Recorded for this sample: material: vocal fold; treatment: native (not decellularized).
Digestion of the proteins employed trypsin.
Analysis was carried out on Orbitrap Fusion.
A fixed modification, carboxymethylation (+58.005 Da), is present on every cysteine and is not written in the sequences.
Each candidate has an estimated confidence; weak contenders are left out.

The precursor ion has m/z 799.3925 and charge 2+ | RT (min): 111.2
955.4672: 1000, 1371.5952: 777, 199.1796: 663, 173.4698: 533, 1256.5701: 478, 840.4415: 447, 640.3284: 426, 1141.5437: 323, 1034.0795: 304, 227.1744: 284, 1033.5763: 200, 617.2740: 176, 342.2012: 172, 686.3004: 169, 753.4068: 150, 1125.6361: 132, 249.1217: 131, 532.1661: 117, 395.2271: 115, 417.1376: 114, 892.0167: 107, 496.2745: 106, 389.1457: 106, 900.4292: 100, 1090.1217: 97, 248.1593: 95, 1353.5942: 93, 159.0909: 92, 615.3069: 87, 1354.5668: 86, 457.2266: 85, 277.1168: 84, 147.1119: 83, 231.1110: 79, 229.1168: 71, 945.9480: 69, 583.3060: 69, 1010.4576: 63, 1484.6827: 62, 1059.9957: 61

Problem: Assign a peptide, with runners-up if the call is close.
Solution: LLDN[Deamidated]WDSLGSTFTK
Probability correct: 99%

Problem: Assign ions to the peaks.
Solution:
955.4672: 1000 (y9), 1371.5952: 777 (y12), 199.1796: 663 (a2), 173.4698: 533 (?), 1256.5701: 478 (y11), 840.4415: 447 (y8), 640.3284: 426 (y6), 1141.5437: 323 (y10), 1034.0795: 304 (?), 227.1744: 284 (b2), 1033.5763: 200 (?), 617.2740: 176 (?), 342.2012: 172 (b3), 686.3004: 169 (y12++), 753.4068: 150 (y7), 1125.6361: 132 (?), 249.1217: 131 (internal-TF), 532.1661: 117 (internal-DN[Deamidated]WD), 395.2271: 115 (y3), 417.1376: 114 (internal-DN[Deamidated]W), 892.0167: 107 (?), 496.2745: 106 (y4), 389.1457: 106 (internal-WDS), 900.4292: 100 (?), 1090.1217: 97 (?), 248.1593: 95 (y2), 1353.5942: 93 (y12-H2O), 159.0909: 92 (Imm-W), 615.3069: 87 (?), 1354.5668: 86 (y12-NH3), 457.2266: 85 (b4), 277.1168: 84 (?), 147.1119: 83 (y1), 231.1110: 79 (internal-TF-H2O), 229.1168: 71 (internal-LD), 945.9480: 69 (?), 583.3060: 69 (y5), 1010.4576: 63 (?), 1484.6827: 62 (y13), 1059.9957: 61 (?)

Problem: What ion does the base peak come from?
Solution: m/z 955.4672 is assigned as y9, that is, the last 9 residues (DSLGSTFTK), charge 1+.

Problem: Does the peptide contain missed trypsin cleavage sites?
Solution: The peptide contains none.

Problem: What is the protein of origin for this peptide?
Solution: Apolipoprotein A-I (APOA1, P18648), residues 69 to 82 (other genes whose proteins hold it: 3).